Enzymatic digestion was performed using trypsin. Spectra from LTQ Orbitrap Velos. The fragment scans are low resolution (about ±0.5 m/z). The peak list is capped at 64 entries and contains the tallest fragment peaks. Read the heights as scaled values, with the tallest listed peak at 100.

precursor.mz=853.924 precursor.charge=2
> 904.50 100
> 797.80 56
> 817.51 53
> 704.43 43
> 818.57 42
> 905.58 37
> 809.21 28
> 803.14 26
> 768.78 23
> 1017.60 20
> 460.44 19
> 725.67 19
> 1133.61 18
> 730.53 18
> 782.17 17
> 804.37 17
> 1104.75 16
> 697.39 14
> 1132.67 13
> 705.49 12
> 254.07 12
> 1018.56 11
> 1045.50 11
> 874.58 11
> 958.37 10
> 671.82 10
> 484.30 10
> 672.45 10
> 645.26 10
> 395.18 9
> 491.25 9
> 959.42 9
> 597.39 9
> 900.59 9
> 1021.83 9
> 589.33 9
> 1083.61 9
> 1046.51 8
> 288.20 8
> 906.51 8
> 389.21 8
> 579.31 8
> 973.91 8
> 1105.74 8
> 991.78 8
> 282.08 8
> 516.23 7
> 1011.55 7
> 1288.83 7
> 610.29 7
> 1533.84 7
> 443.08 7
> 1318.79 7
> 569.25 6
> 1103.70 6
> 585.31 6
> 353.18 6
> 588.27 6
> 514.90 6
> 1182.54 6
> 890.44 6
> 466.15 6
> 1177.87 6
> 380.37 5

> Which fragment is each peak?
y2: 288.20
y3: 389.21
y4: 460.44
y5: 589.33
y6: 704.43
y7: 817.51
y8: 904.50
y9: 1017.60
y10: 1104.75
y11 2+: 610.29
b9: 890.44
b13: 1318.79
y12-H2O: 1288.83
b3-H2O: 254.07
b6-H2O: 585.31
b7-H2O: 672.45
y6 isotope: 705.49
y8 isotope: 905.58
y9 isotope: 1018.56
y10 isotope: 1105.74

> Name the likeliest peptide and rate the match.
ALSESDSLSIDEATLR
Conf.: near certain, 99%

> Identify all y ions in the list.
y2, y3, y4, y5, y6, y7, y8, y9, y10 and y11.

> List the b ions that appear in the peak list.
b9 and b13.

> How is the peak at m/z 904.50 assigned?
The m/z 904.50 peak is y8, meaning the last 8 residues (SIDEATLR), charge 1+.